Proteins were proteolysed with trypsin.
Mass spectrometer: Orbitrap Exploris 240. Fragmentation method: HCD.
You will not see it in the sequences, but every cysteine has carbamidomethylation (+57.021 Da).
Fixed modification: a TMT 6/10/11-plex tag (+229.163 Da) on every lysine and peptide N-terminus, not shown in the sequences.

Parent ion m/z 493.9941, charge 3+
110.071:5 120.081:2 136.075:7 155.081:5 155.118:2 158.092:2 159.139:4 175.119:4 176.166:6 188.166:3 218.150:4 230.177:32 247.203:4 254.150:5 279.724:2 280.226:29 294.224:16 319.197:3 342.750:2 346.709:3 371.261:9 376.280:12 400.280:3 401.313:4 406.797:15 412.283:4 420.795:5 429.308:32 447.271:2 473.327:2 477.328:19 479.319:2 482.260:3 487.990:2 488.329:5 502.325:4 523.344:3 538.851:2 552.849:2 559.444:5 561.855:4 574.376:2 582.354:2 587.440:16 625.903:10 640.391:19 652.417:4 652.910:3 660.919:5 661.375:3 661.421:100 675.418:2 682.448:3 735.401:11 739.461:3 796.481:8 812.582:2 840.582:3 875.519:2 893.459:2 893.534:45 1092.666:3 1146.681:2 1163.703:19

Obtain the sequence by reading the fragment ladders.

With m/z 493.9941 and charge 3+, the precursor has a neutral mass of 1478.960 Da.

Series: y; read from: C-terminus; start: water plus a proton (19.018):
y1 376.280: +357.262 = K(+229.16)
y2 477.328: +101.048 = T
y3 640.391: +163.063 = Y
y4 739.461: +99.070 = V
y5 796.481: +57.020 = G
y6 893.534: +97.053 = P
Delta (MH+ - last y): 586.43 = K(+229.16) with the terminal +229.16

Series: b; read from: N-terminus; start: a proton (1.007):
b1 587.440: +586.433 = K(+229.16) with the terminal +229.16
b ion 840.582: +253.142 = a gap, perhaps P + R
Whole peptide (MH+, less water) minus the last b ion: 621.38 = a stretch that the mass alone does not identify

Sequence matched: KPGVYTK (theoretical mass 1478.943 Da).

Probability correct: 90%
Fragment annotation:
893.534,y6
640.391,y3
477.328,y2
587.440,b1
294.224,b1++
376.280,y1
371.261,b3++
796.481,y5
136.075,Y immonium
420.795,b4++
559.444,a1
412.283,b4-NH3++
502.325,b5++
840.582,b4
739.461,y4
552.849,b6++
487.990,prec-H2O+++
447.271,y6++
875.519,y6-H2O
812.582,a4
342.750,b2++